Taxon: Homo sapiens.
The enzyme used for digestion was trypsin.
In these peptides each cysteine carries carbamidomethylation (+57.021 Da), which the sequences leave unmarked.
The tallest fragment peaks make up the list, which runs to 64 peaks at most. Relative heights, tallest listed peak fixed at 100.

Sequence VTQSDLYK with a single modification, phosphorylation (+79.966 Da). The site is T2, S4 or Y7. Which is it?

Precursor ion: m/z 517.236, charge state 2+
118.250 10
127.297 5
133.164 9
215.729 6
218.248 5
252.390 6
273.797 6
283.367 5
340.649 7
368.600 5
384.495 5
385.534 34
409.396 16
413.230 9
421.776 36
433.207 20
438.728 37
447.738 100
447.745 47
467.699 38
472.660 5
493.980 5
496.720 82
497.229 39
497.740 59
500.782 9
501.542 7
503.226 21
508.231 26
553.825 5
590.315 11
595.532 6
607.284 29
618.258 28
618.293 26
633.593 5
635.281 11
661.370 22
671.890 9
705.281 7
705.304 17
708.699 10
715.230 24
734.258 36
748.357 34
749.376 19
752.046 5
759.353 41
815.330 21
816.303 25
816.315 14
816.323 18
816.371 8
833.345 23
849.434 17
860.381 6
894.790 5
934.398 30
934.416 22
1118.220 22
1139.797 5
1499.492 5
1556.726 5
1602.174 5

Ion evidence (y_3 at 503.226 and y_4 at 618.258) fits Y7, not S4. y_3 at 503.226, y_4 at 618.258 and y_6 at 833.345 can be explained by Y7 but not by T2. The answer is Y7, corresponding to VTQSDLY[Phospho]K.

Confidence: firm
Annotation:
467.699	y_7²⁺
503.226	y_3
508.231	precursor-H2O²⁺
618.258	y_4
705.281	y_5
815.330	y_6-H2O
816.315	y_6-NH3
833.345	y_6
934.398	y_7